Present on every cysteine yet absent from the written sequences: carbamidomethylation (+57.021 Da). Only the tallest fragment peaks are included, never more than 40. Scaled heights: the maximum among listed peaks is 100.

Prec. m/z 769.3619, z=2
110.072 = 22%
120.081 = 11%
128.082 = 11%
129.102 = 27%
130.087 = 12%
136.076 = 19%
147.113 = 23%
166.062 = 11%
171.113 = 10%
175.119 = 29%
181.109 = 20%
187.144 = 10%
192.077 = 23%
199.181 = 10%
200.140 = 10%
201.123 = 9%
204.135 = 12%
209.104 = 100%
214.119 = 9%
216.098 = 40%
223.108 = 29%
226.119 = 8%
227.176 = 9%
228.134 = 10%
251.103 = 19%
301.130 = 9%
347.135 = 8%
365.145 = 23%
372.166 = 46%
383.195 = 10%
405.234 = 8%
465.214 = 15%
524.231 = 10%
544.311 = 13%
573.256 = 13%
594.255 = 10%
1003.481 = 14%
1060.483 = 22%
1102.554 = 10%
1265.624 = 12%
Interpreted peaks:
- 175.12: y1
- 573.26: y4
- 1060.48: y9
- 251.10: b2
- 365.15: b3
- 347.14: b3-H2O
- 223.11: a2
- 110.07: imm H
- 136.08: imm Y
ID: SYNLGTDTIHTCR
Chance of being right: 0.99
Other contenders: n/a
PTMs: only the fixed ones | Matched intensity: 26% | Backbone bonds with an ion: 5 of 12 | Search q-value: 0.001 | From protein: DDB1- and CUL4-associated factor 13 (dcaf-13, Q23494) | Position in protein: 188-200 | Observed mass: 1536.709 Da

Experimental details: Organisms in this study: Caenorhabditis elegans and Homo sapiens. Peptides were produced with trypsin as the protease. Spectra from Q Exactive HF, fragmentation method HCD.